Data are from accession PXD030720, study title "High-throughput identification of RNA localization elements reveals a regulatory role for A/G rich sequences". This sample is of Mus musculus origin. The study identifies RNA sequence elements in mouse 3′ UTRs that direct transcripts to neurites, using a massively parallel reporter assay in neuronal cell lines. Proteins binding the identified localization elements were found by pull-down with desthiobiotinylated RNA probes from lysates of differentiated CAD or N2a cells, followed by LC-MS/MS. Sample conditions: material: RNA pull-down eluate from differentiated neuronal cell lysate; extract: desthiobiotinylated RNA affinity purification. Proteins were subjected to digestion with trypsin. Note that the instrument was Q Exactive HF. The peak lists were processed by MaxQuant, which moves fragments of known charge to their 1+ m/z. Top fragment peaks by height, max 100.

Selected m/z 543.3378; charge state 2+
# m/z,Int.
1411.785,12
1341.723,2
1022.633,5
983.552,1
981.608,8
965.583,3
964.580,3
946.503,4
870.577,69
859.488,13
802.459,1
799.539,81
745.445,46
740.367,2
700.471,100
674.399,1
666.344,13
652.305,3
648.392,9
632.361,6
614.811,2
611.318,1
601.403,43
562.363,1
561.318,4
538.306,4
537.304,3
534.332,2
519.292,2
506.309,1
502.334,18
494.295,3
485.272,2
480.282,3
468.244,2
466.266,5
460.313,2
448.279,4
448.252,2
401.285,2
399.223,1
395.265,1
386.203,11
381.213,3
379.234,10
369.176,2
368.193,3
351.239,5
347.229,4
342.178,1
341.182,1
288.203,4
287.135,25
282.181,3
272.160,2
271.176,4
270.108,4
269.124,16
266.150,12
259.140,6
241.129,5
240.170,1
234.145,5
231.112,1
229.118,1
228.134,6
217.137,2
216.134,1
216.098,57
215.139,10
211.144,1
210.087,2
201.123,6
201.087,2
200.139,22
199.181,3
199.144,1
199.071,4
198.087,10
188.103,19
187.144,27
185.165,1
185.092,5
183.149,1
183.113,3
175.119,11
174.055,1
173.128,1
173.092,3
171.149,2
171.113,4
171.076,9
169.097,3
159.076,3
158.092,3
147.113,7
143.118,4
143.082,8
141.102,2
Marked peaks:
y6: 700.471
y7: 799.539
y8: 870.577
b2: 216.098
y5: 601.403
internal TL-CO: 187.144
b3: 287.135
a2: 188.103
y4: 502.334
b3-H2O: 269.124
y1: 175.119
b4: 386.203
internal TL: 215.139
b2-H2O: 198.087
a3: 259.140
internal VT: 201.123
b3-NH3: 270.108
b2-NH3: 199.071
internal AV-CO: 143.118
y2: 288.203
internal AV: 171.113
y2-NH3: 271.176
y1-NH3: 158.092
b4-H2O: 368.193
internal VT-H2O: 183.113
internal TA: 173.092
b4-NH3: 369.176
p-H2O 2+: 534.332
y3: 401.285
internal TAV: 272.160
internal VV-CO: 171.149
b5: 485.272
b5-NH3: 468.244
internal VT-CO: 173.128
internal VV: 199.144
Shortlist:
* NTAVVVTLLR, 99%
Modified residues: none
Elemental formula: C48H88N14O14
Precursor mass error: +0.6 ppm
Cleavages seen: 8 of 9
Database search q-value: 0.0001
Protein match: Protein TANC1 (Tanc1, Q0VGY8)
Organism: Mus musculus
Order taken from the database: N1-T2